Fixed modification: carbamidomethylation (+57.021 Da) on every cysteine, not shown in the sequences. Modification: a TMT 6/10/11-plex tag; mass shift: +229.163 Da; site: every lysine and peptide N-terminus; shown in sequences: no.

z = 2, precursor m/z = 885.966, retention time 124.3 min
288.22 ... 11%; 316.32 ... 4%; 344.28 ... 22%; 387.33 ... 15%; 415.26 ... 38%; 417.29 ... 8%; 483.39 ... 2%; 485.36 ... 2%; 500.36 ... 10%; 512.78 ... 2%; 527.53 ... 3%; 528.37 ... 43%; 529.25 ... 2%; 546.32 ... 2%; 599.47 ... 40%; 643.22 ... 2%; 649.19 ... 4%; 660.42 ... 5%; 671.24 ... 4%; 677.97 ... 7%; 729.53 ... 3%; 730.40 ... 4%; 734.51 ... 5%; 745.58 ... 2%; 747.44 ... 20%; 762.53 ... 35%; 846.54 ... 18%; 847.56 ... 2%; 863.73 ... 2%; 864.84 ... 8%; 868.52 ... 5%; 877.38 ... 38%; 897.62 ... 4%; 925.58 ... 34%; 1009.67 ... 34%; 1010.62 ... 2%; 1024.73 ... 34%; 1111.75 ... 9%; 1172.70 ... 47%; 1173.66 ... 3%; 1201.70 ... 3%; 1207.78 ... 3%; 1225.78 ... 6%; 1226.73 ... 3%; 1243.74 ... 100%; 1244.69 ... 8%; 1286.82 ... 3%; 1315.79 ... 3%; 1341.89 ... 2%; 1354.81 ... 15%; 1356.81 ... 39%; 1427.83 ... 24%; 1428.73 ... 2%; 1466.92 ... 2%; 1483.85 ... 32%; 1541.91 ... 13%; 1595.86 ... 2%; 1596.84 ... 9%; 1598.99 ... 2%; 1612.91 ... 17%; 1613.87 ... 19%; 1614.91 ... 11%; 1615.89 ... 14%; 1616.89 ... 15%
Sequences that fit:
#1 NAIAYYVSNEELR [very strong, 99%]
Calculated monoisotopic mass: 1769.9151 Da
Share of listed intensity explained: 83%
Cleavages seen: 12 of 12
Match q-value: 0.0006
From protein: Elongation factor 1-gamma (EEF1G, P26641)
Protein positions: 73-85
Order not shown by the fragments: none
Peak identities:
288.22 ... 11% <y2>; 316.32 ... 4% <a1>; 344.28 ... 22% <b1>; 387.33 ... 15% <a2>; 415.26 ... 38% <b2>; 417.29 ... 8% <y3>; 483.39 ... 2% <?>; 485.36 ... 2% <?>; 500.36 ... 10% <a3>; 512.78 ... 2% <?>; 527.53 ... 3% <?>; 528.37 ... 43% <b3>; 529.25 ... 2% <b3 13C>; 546.32 ... 2% <y4>; 599.47 ... 40% <b4>; 643.22 ... 2% <?>; 649.19 ... 4% <?>; 660.42 ... 5% <y5>; 671.24 ... 4% <?>; 677.97 ... 7% <?>; 729.53 ... 3% <y6-H2O>; 730.40 ... 4% <y6-NH3>; 734.51 ... 5% <a5>; 745.58 ... 2% <b5-NH3>; 747.44 ... 20% <y6>; 762.53 ... 35% <b5>; 846.54 ... 18% <y7>; 847.56 ... 2% <y7 13C>; 863.73 ... 2% <?>; 864.84 ... 8% <?>; 868.52 ... 5% <?>; 877.38 ... 38% <precursor-H2O²⁺>; 897.62 ... 4% <a6>; 925.58 ... 34% <b6>; 1009.67 ... 34% <y8>; 1010.62 ... 2% <y8 13C>; 1024.73 ... 34% <b7>; 1111.75 ... 9% <b8>; 1172.70 ... 47% <y9>; 1173.66 ... 3% <y9 13C>; 1201.70 ... 3% <?>; 1207.78 ... 3% <b9-H2O>; 1225.78 ... 6% <b9>; 1226.73 ... 3% <?>; 1243.74 ... 100% <y10>; 1244.69 ... 8% <y10 13C>; 1286.82 ... 3% <?>; 1315.79 ... 3% <?>; 1341.89 ... 2% <?>; 1354.81 ... 15% <b10>; 1356.81 ... 39% <y11>; 1427.83 ... 24% <y12>; 1428.73 ... 2% <y12 13C>; 1466.92 ... 2% <b11-NH3>; 1483.85 ... 32% <b11>; 1541.91 ... 13% <?>; 1595.86 ... 2% <?>; 1596.84 ... 9% <b12>; 1598.99 ... 2% <?>; 1612.91 ... 17% <?>; 1613.87 ... 19% <?>; 1614.91 ... 11% <?>; 1615.89 ... 14% <?>; 1616.89 ... 15% <?>

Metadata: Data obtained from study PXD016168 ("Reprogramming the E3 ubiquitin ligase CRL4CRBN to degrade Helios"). The biological material was derived from Homo sapiens. Experimental condition: run type: fraction series; strain: Jurkat; material: cells; health: T-cell acute lymphoblastic leukemia cell line; time: 4 hours; tmt channels: vehicle (DMSO) x3, ALV1 1 µM, ALV2 1 µM; fraction: 20. Digestion was done with trypsin. Peptides were fragmented with CID and the spectra were recorded on Orbitrap Fusion Lumos. Fragment masses are of low resolution, good to about 0.5 m/z.